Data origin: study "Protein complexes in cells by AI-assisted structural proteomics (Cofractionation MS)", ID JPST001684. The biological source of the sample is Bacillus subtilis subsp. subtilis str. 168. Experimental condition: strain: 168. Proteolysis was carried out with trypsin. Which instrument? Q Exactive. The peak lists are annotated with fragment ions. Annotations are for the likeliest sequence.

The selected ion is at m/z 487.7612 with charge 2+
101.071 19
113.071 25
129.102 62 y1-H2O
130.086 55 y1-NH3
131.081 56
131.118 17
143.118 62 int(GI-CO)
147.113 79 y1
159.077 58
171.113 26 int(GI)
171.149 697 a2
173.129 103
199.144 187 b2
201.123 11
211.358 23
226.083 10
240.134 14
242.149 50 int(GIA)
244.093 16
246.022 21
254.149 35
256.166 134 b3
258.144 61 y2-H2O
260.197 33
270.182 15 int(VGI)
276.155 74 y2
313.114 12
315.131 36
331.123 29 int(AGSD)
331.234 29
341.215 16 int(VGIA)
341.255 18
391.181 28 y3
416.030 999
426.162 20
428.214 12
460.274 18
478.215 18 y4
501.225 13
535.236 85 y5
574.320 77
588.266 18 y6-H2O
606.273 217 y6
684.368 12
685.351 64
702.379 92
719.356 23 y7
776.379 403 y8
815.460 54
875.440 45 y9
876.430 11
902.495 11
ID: VVGIAGSDEK
Posterior probability: 99%
Also possible: none
Modifications: none
Molecular formula: C41H71N11O16
Precursor mass error: -0.2 ppm
Share of listed intensity explained: 55%
Bond coverage: 9 of 9
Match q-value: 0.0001
From protein: Putative NADP-dependent oxidoreductase YfmJ (yfmJ, O34812)
Residues: 173-182
Neutral mass: 973.508 Da